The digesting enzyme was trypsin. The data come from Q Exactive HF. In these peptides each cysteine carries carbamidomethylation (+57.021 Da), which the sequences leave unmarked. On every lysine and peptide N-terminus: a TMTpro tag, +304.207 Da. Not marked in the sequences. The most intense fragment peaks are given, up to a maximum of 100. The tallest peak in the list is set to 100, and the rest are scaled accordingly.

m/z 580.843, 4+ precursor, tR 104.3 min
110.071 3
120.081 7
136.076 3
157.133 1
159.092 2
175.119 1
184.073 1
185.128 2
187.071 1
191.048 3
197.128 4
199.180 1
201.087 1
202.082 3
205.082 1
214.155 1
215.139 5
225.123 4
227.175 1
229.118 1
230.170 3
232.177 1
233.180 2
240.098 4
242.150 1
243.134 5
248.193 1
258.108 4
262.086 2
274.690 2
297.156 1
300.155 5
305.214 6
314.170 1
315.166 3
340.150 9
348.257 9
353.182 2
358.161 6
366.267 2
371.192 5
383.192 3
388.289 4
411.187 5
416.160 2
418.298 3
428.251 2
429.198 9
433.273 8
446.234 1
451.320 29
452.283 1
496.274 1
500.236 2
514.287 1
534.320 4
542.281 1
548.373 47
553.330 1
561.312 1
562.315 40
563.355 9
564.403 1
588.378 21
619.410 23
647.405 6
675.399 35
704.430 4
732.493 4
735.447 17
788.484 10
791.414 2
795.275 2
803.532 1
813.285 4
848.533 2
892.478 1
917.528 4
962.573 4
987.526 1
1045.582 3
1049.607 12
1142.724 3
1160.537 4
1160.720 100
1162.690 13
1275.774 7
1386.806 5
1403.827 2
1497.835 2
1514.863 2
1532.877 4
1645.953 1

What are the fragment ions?
| m/z | ion |
|---|---|
| 451.320 | y1 |
| 588.378 | y2 |
| 735.447 | y3 |
| 848.533 | y4 |
| 962.573 | y5 |
| 1049.607 | y6 |
| 1162.690 | y7 |
| 1275.774 | y8 |
| 1403.827 | y9 |
| 1532.877 | y10 |
| 1645.953 | y11 |
| 433.273 | b1 |
| 562.315 | b2 |
| 675.399 | b3 |
| 788.484 | b4 |
| 917.528 | b5 |
| 1045.582 | b6 |
| 1386.806 | y9-NH3 |
| 1514.863 | y10-H2O |
| 534.320 | a2 |
| 647.405 | a3 |
| 297.156 | int LSN-H2O |
| 315.166 | int LSN |
| 353.182 | int IEQ-H2O |
| 371.192 | int IEQ |
| 428.251 | int LLSN |
| 110.071 | immonium H |
| 120.081 | immonium F |
| 305.214 | cleaved tag |

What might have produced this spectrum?
#1 QEIIEQLLSNIFHK (firm)